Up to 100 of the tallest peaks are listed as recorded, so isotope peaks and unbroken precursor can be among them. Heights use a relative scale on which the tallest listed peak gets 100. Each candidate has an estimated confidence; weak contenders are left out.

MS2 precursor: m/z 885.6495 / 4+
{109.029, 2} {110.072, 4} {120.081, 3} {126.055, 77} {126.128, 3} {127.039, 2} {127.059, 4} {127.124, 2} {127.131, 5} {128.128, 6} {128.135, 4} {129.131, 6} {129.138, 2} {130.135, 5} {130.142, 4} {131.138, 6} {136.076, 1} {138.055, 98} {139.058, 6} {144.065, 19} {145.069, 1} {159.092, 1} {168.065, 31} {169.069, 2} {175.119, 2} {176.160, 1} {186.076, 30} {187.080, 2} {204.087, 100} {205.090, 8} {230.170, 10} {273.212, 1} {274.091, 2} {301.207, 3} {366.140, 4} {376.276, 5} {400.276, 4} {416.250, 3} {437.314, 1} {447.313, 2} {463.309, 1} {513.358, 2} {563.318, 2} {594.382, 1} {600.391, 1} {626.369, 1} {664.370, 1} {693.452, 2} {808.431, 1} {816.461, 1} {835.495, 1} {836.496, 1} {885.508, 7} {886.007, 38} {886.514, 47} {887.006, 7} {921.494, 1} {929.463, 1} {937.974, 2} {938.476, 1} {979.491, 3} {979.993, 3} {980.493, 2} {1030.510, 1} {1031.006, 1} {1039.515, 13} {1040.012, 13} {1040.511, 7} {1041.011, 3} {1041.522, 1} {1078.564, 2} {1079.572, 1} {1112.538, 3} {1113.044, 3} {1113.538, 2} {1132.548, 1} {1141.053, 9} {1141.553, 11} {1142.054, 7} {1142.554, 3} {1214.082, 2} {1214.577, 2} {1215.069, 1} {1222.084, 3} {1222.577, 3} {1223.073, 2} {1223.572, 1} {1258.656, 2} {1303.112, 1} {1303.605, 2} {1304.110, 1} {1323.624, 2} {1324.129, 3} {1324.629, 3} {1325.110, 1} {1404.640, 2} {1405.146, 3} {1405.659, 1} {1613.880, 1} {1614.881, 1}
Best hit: (+229.16)-WFTSGLASNSSWFR, glycosylated (about 1664 Da of glycan, composition uncertain), taking the precursor as the M+1 isotope peak 0.90
Assigned peaks:
120.081,imm(F)
126.128,tag reporter
127.124,tag reporter
127.131,tag reporter
128.128,tag reporter
128.135,tag reporter
129.131,tag reporter
129.138,tag reporter
130.135,tag reporter
130.142,tag reporter
131.138,tag reporter
138.055,ox HexNAc fragment
139.058,ox HexNAc fragment 13C
144.065,ox HexNAc fragment
145.069,ox HexNAc fragment 13C
159.092,imm(W)
168.065,ox HexNAc-2H2O
169.069,ox HexNAc-2H2O 13C
175.119,y(1)+
186.076,ox HexNAc-H2O
187.080,ox HexNAc-H2O 13C
204.087,ox HexNAc
205.090,ox HexNAc 13C
230.170,whole tag
366.140,ox HexHexNAc
416.250,b(1)+
563.318,b(2)+
921.494,b(6)+
937.974,Y0++
938.476,Y0++ 13C
1039.515,Y1++
1040.012,Y1++ 13C
1040.511,Y1++ 13C2
1041.011,Y1++ 13C3
1141.053,Y2++
1141.553,Y2++ 13C
1142.054,Y2++ 13C2
1142.554,Y2++ 13C3
1222.084,Y3++
1222.577,Y3++ 13C
1223.073,Y3++ 13C2
1223.572,Y3++ 13C3
1303.112,Y4++
1303.605,Y4++ 13C
1304.110,Y4++ 13C2

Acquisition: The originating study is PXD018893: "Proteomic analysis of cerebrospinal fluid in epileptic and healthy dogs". Sample source (organism): Canis lupus familiaris. Enzyme: trypsin. The spectra were recorded on Q Exactive Plus.